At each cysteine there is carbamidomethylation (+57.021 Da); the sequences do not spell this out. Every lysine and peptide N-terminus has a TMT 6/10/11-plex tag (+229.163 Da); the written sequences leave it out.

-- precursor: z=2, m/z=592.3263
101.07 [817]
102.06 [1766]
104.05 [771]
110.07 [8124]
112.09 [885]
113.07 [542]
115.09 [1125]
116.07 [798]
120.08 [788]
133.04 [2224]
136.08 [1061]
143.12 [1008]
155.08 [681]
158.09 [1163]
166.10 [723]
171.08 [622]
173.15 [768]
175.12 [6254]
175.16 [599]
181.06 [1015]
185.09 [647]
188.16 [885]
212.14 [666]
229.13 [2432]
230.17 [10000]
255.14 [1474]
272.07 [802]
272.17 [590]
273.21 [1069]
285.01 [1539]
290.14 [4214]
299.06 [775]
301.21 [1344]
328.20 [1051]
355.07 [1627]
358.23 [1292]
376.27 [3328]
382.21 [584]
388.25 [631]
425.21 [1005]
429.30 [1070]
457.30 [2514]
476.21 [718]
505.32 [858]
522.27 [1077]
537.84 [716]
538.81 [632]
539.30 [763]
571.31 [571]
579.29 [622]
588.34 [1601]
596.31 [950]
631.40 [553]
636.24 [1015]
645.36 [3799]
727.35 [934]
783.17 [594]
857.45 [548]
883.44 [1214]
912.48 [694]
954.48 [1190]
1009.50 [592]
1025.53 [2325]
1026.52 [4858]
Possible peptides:
- AGVMGPP(ox)GPR [moderate]
Fragment matches: 104.05 [Imm-M], 112.09 [Imm-R-NH3], 158.09 [y(1)-NH3], 175.12 [y(1)], 230.17 [cleaved tag], 255.14 [y(2)-NH3], 272.17 [y(2)], 273.21 [a(1)], 290.14 [y(6)-NH3++], 301.21 [b(1)], 358.23 [b(2)], 425.21 [y(4)-NH3], 429.30 [a(3)], 457.30 [b(3)], 579.29 [y(6)-NH3], 588.34 [b(4)], 596.31 [y(6)], 645.36 [b(5)], 727.35 [y(7)], 883.44 [y(9)], 912.48 [b(8)]

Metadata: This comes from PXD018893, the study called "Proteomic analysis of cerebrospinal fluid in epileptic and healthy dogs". The sample was sourced from Canis lupus familiaris. Sample details: material: cerebrospinal fluid. Cleaved with trypsin. Instrument: Q Exactive Plus.